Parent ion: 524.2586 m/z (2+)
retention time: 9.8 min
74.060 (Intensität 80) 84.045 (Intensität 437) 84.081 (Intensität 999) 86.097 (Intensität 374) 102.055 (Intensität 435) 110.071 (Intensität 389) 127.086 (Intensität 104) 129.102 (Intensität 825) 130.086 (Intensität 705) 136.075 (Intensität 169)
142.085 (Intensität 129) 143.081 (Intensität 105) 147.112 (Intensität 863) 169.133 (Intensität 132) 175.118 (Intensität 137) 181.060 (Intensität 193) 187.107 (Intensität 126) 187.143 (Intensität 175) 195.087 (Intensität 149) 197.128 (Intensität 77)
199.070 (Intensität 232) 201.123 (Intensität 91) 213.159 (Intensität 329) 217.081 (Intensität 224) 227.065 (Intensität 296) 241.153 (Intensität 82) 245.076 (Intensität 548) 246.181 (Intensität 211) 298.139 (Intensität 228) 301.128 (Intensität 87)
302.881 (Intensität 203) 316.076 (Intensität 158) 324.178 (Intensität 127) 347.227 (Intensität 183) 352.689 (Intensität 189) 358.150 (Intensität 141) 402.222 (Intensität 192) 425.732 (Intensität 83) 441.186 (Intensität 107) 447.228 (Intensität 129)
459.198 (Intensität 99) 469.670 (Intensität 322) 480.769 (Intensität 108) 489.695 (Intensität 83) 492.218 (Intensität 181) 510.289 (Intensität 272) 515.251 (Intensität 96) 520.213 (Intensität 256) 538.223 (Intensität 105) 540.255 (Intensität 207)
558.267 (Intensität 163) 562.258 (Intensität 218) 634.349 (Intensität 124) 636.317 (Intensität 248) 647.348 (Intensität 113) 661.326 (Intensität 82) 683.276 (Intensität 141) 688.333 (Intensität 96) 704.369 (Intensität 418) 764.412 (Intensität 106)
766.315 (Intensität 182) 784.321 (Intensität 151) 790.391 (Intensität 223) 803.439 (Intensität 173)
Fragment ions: y1 +K at 147.11 | y2 +V at 246.18 | y3 +T at 347.23 | y4 +Y at 510.29 | y5 +H at 647.35 | y5 2+ at 324.18 | y6 +G at 704.37 | y6 2+ at 352.69 | y7 +V at 803.44 | y7 2+ at 402.22 | b2 +ED at 245.08 | b5 +VGH at 538.22 | y1-H2O at 129.10 | y1-NH3 at 130.09 | b2-H2O at 227.07 | b5-H2O at 520.21 | b6-H2O at 683.28 | b7-H2O at 784.32 | a1 at 102.06 | a2 at 217.08 | precursor-H2O 2+ at 515.25 | int(GH) at 195.09 | int(TV) at 201.12 | int(HY) at 301.13 | int(GHY) at 358.15 | int(GHYT) at 459.20 | imm. T at 74.06 | imm. E-H2O at 84.05 | imm. K-NH3 at 84.08 | imm. H at 110.07 | imm. Y at 136.08
Suggested sequence: EDVGHYTVK [99%]
Molecular formula: C46H70N12O16 | Monoisotopic mass: 1046.5033 Da | Precursor mass error: -0.6 ppm | Explained intensity: 63% | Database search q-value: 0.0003 | Protein match: Titin (Ttn, A2ASS6) | Taxon: Mus musculus | Observed mass: 1046.503 Da | Order not fixed by the main ion series: E1-D2

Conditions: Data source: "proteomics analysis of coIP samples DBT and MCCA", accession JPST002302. Source organism: Mus musculus. The sample: genotype: wild type; treatment: anti-DBT antibody pull-down. Proteolysis: trypsin. The instrument in this experiment was Q Exactive; ions were fragmented by HCD.